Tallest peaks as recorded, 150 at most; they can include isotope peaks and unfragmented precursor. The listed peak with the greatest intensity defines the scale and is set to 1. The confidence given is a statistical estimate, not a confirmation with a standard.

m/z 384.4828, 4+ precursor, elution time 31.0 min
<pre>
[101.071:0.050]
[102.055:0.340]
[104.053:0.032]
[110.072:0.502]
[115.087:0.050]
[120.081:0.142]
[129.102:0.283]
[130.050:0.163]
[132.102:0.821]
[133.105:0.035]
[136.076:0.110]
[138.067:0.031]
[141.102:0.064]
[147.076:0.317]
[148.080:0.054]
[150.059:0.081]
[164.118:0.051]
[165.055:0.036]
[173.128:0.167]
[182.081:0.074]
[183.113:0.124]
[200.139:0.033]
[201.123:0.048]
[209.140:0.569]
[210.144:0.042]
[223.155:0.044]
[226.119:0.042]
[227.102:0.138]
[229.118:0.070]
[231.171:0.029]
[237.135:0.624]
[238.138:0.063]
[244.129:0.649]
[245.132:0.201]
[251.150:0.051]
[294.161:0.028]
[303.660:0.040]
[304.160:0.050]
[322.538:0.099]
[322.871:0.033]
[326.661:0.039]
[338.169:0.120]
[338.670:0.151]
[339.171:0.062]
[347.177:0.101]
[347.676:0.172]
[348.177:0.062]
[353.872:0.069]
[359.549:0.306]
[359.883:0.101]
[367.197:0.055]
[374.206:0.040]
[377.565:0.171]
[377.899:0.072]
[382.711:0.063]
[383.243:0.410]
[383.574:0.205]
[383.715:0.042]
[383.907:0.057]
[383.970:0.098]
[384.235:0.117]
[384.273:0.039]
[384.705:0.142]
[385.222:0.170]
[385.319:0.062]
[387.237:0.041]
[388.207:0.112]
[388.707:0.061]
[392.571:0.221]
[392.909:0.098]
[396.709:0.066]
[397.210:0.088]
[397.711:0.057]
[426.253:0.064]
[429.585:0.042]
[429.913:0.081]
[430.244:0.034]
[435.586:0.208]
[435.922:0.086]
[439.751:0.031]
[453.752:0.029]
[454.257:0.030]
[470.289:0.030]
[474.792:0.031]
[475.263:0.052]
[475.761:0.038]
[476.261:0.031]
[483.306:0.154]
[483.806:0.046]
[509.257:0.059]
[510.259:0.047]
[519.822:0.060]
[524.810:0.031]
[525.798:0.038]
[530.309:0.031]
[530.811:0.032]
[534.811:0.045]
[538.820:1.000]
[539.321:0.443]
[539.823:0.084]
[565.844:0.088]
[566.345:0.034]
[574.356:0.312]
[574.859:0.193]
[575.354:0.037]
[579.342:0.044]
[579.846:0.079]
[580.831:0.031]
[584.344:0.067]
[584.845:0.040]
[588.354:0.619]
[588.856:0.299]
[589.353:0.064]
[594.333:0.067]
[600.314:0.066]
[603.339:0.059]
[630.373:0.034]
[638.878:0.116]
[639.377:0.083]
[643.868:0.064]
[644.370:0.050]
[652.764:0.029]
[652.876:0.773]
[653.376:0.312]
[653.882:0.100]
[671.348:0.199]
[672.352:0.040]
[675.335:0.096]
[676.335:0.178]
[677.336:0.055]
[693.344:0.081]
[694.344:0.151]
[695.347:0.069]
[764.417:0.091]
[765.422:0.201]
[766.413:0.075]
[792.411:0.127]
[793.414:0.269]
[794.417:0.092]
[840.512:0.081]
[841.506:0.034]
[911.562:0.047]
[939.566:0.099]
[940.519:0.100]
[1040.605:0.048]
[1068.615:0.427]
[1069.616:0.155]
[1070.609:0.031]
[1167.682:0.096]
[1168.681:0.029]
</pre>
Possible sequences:
1. HVKKIREGQVEVL (confidence 99%)
Modified residues: none | Chemical formula: C68H119N21O19 | Calculated mass: 1533.8991 Da | Mass error: +1.9 ppm | Bond coverage: 6 of 12 | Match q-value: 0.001 | From protein: Caveolae-associated protein 1 (CAVIN1, Q6NZI2) | Taxon: Homo sapiens | Stretches of unproven order: H1-V2, K3-G8
Peak annotations: 101.071 Imm-Q, 102.055 Imm-E, 110.072 Imm-H, 132.102 y1, 133.105 y1 13C, 201.123 int VE-CO, 209.140 a2, 210.144 a2 13C, 229.118 int VE, 231.171 y2, 237.135 b2, 238.138 b2 13C, 359.549 b9+++, 359.883 b9+++ 13C, 392.571 b10+++, 392.909 b10+++ 13C, 435.586 b11+++, 435.922 b11+++ 13C, 474.792 b8++, 530.309 b9-NH3++, 530.811 b9-NH3++ 13C, 538.820 b9++, 539.321 b9++ 13C, 539.823 b9++ 13C2, 579.846 b10-NH3++, 588.354 b10++, 588.856 b10++ 13C, 589.353 b10++ 13C2, 643.868 b11-H2O++, 644.370 b11-H2O++ 13C, 652.876 b11++, 653.376 b11++ 13C, 653.882 b11++ 13C2

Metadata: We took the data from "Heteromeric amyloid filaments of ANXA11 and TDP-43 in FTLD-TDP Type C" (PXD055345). The analysed material came from Homo sapiens. Experimental condition: material: prefrontal cortex, sarkosyl-insoluble filament extract; clinical group: FTLD-TDP type C; extract: sarkosyl-insoluble, chymotrypsin digest; fraction: 3. The digesting enzyme was chymotrypsin. How were the spectra acquired? On Q Exactive Plus, using HCD.